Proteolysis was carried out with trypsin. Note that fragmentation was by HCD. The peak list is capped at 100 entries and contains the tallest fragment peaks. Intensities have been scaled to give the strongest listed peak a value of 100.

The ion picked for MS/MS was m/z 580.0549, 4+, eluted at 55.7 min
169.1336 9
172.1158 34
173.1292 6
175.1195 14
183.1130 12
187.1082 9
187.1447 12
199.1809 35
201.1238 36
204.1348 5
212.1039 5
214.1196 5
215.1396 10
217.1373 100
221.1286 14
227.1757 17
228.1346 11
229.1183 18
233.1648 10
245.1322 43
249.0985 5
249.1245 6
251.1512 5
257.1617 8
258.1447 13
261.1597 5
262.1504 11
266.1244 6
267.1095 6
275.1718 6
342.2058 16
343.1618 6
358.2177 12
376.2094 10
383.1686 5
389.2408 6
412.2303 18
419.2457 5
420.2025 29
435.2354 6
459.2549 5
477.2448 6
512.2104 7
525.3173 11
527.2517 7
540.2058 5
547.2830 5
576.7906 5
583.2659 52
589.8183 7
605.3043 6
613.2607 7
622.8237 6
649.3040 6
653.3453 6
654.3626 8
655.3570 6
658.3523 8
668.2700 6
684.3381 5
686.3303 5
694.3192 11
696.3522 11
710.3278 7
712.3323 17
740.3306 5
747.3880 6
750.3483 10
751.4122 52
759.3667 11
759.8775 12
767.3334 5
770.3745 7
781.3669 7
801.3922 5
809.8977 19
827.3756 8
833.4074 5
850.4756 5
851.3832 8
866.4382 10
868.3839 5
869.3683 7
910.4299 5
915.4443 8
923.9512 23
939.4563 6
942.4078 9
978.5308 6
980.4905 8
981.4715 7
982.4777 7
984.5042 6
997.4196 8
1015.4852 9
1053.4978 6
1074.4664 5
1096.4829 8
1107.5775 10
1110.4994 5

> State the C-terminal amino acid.
Lysine, written K.

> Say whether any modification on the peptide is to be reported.
No modifications to list.

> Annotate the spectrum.
217.1373: a2
751.4122: y6
245.1322: b2
923.9512: y16 2+
809.8977: y14 2+
412.2303: y3
342.2058: internal ILD
258.1447: y2-NH3
358.2177: b3
525.3173: y4
759.3667: y13 2+
866.4382: y15 2+
376.2094: y6 2+
1107.5775: y9
980.4905: y17 2+
654.3626: y5
915.4443: y16-NH3 2+
257.1617: y2-H2O
658.3523: y11 2+
605.3043: internal PELHQ
275.1718: y2
622.8237: y10 2+
477.2448: internal PELH
978.5308: y8
984.5042: b9-H2O
850.4756: y7
801.3922: y14-NH3 2+

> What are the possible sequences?
1) MIILDLTSDAHEQVPELHQK (99%)

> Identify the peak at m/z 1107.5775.
The signal at m/z 1107.5775 is annotated y9: the last 9 residues (EQVPELHQK), charge 1+.

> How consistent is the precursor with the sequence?
Using the theoretical m/z of 580.0519, one obtains an error of +5.2 ppm.